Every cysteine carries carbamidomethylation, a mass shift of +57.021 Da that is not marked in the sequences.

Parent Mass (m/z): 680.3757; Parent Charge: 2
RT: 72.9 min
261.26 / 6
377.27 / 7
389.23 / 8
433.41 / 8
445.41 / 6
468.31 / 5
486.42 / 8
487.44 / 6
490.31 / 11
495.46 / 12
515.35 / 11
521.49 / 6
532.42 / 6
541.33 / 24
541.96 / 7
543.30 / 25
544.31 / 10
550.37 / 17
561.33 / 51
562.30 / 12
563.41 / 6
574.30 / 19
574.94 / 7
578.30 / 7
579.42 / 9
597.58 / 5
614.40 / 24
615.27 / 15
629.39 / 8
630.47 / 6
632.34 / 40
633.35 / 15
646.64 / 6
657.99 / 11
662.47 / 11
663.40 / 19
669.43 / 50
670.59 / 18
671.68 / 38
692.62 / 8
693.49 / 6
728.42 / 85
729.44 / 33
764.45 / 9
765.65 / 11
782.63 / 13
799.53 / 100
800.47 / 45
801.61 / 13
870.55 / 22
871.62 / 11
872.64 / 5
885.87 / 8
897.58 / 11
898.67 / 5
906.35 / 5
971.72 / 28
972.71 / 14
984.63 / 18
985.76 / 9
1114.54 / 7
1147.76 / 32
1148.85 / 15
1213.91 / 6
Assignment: FLQTAAPWAQVK [secure]
Mods: none
Chemical formula: C65H98N16O16
Monoisotopic mass: 1358.7347 Da
Mass error: +1.6 ppm
Protein match: Methionine--tRNA ligase (metG, Q1D8K2)
Protein positions: 456-467
Species: Myxococcus xanthus
Specificity: one end was not made by the enzyme
Stretches of unproven order: F1-L2, P7-W8, A9-Q10, V11-K12
Fragment matches: 445.41 [y(4)], 728.42 [y(6)], 799.53 [y(7)], 870.55 [y(8)], 971.72 [y(9)], 486.42 [y(9)^2], 550.37 [y(10)^2], 261.26 [b(2)], 389.23 [b(3)], 490.31 [b(4)], 561.33 [b(5)], 632.34 [b(6)], 1114.54 [b(10)], 541.33 [y(10)-H2O^2], 543.30 [b(5)-H2O], 897.58 [b(8)-H2O], 614.40 [b(6)-H2O or y(5)-NH3], 671.68 [precursor-H2O^2], 562.30 [b(5) isotope], 633.35 [b(6) isotope], 800.47 [y(7) isotope], 871.62 [y(8) isotope], 898.67 [b(8)-H2O isotope], 972.71 [y(9) isotope]

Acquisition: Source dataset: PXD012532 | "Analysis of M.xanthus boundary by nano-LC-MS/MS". Sample species: Myxococcus xanthus DK 1622. Sample conditions: strain: DK1622; material: colony cells from interaction zone; medium: CTT agar (1.5%); pairing: wild type with wild type (non-boundary); genotype: wild type. Digestion of the proteins employed trypsin. Spectra were recorded on LTQ Orbitrap Velos using CID fragmentation. Low-resolution MS/MS; allow 0.5 m/z on fragment masses.